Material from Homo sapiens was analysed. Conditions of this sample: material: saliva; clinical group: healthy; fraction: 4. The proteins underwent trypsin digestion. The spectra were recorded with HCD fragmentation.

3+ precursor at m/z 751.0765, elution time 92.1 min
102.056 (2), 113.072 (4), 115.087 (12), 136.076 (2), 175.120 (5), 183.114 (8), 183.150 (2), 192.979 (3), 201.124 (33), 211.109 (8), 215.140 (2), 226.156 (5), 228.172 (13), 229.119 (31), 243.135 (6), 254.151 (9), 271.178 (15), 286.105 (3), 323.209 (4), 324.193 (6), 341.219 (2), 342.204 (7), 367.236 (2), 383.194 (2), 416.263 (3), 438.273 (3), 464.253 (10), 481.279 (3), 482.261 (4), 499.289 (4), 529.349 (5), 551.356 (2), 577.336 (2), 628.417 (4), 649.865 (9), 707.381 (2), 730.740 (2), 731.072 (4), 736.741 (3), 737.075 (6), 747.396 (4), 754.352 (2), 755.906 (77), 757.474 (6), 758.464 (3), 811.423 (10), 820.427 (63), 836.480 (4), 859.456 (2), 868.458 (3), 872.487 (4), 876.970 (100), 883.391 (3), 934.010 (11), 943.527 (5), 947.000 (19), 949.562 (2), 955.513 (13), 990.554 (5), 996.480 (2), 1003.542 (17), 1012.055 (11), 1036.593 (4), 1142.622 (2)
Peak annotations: a1 at 102.056 | y1 at 175.120 | a2 at 201.124 | b2-H2O at 211.109 | int. IE-CO at 215.140 | b2 at 229.119 | int. IE at 243.135 | y2-NH3 at 271.178 | b3-H2O at 324.193 | int. VLQ at 341.219 | b3 at 342.204 | y3 at 416.263 | b4-H2O at 481.279 | b4-NH3 at 482.261 | b4 at 499.289 | y4 at 529.349 | y5 at 628.417 | y11(2+) at 649.865 | y12(2+) at 707.381 | y13-NH3(2+) at 747.396 | y13(2+) at 755.906 | y14-H2O(2+) at 811.423 | y14(2+) at 820.427 | y15-NH3(2+) at 868.458 | y7 at 872.487 | y15(2+) at 876.970 | y8 at 943.527 | y16-NH3(2+) at 947.000 | y16(2+) at 955.513 | y17-NH3(2+) at 1003.542 | y17(2+) at 1012.055 | y10 at 1142.622
Proposed peptide: EVLR(cit)IEPDRAQADEVLQLR (0.99)
Molecular formula: C96H163N29O33 | Cleavages seen: 14 of 18 | Source protein: Periplakin (PPL, O60437) | Organism: Homo sapiens | Stretches of unproven order: E1-V2, A10-Q11, D13-E14, Q17-L18